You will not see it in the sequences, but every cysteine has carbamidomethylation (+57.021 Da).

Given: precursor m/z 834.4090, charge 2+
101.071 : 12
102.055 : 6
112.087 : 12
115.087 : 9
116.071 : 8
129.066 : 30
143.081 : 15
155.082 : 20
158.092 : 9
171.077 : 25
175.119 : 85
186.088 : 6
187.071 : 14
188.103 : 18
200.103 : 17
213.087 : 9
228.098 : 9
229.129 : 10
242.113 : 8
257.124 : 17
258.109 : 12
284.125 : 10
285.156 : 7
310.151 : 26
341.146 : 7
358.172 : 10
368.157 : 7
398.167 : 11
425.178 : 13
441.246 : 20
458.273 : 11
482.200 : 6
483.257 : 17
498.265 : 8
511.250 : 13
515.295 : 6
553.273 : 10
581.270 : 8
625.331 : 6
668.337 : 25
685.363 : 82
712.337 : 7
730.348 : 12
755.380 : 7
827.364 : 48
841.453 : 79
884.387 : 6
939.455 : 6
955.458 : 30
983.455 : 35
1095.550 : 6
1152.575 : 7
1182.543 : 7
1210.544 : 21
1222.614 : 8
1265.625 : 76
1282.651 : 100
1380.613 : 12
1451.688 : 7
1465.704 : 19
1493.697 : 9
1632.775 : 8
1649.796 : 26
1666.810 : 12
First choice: GAAGEP[Oxidation]GRDGVP[Oxidation]GGP[Oxidation]GIR, medium
Interpreted peaks: 101.07: a2+; 102.06: E immonium; 112.09: R-NH3 immonium; 115.09: int(AA-CO); 129.07: b2+; 143.08: int(AA); 158.09: y1-NH3+; 171.08: int(P[Oxidation]G); 175.12: y1+; 187.07: int(GE); 200.10: b3+; 228.10: int(P[Oxidation]GG); 229.13: a4+; 257.12: b4+; 258.11: int(AGE); 341.15: int(P[Oxidation]GGP[Oxidation]); 368.16: b5-H2O+; 398.17: int(P[Oxidation]GGP[Oxidation]G); 441.25: y4-NH3+; 458.27: y4+; 498.27: y5-NH3+; 511.25: int(P[Oxidation]GGP[Oxidation]GI); 515.30: y5+; 668.34: y7-NH3+; 685.36: y7+; 712.34: b8+; 827.36: b9+; 841.45: y9+; 884.39: b10+; 939.46: y10-NH3+; 955.46: a11+; 983.46: b11+; 1095.55: y11-NH3+; 1152.58: y12-NH3+; 1182.54: a14+; 1210.54: b14+; 1265.63: y13-NH3+; 1282.65: y13+; 1380.61: b16+; 1451.69: y15-NH3+; 1465.70: a17+; 1493.70: b17+

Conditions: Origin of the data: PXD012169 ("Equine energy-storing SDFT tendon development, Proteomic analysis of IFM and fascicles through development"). Source organism: Equus caballus. Protease: trypsin. Mass spectrometer used: Q Exactive.